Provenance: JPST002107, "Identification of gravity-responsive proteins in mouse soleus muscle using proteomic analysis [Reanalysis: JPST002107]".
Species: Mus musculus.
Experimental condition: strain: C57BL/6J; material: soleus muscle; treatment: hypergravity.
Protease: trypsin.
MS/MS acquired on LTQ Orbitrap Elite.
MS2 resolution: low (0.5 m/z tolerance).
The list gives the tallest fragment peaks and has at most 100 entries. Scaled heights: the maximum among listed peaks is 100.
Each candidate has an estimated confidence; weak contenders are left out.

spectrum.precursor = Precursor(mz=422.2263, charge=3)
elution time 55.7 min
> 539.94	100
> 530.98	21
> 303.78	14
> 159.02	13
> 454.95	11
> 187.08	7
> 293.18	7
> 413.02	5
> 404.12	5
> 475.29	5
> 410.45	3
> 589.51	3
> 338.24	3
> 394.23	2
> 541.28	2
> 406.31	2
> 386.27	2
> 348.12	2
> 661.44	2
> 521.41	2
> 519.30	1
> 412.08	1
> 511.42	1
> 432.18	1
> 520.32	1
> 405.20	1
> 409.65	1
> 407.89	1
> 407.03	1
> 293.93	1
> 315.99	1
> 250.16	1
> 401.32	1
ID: SVEMLK[Carbamidomethyl]EMIK
Chance of being right: 0.45
Other possibilities: SVEM[Carbamidomethyl]LKEMIK, 0.10; SVEMLKEM[Carbamidomethyl]IK, 0.10
Positional isomers that this scan does not fully resolve.
Precursor neutral mass: 1263.657 Da
What each peak is (top candidate): {"y7++": 475.29, "y8++": 539.94, "y9++": 589.51, "b2": 187.08, "y8-H2O++": 530.98, "a2": 159.02}